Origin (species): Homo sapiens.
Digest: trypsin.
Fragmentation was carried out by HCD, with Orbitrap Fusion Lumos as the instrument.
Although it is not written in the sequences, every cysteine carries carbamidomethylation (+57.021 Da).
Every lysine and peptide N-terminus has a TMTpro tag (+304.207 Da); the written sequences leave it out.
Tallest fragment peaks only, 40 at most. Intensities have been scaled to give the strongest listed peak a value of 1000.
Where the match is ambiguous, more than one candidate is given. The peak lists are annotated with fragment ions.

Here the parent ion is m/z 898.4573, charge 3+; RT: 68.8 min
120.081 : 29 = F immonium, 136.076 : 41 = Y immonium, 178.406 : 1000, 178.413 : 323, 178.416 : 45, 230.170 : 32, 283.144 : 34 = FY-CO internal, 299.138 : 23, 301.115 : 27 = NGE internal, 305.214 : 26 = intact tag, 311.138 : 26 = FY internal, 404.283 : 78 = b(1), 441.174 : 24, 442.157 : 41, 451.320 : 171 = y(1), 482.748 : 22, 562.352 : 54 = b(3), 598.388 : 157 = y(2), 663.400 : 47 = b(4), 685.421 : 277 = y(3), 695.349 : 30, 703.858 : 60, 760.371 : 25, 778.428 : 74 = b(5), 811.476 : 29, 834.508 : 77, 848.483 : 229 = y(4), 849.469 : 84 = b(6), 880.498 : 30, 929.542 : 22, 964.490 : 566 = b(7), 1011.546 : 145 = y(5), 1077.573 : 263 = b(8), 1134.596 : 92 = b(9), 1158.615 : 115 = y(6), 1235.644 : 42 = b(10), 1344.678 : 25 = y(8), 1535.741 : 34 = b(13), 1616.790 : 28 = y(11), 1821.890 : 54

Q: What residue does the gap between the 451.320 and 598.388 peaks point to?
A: The gap comes to 147.068. The residue that fits is phenylalanine (F), residue mass 147.068.

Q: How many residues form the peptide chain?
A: Residues: 19.

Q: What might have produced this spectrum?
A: VSATDADIGTNGEFYYSFK
Certainty: 0.99

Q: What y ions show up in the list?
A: y1, y2, y3, y4, y5, y6, y8 and y11.

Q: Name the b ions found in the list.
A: b1, b3, b4, b5, b6, b7, b8, b9, b10 and b13.

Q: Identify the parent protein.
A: Protocadherin Fat 1 (FAT1, Q14517), residues 171 to 189.

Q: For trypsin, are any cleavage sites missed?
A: Missed sites: 0.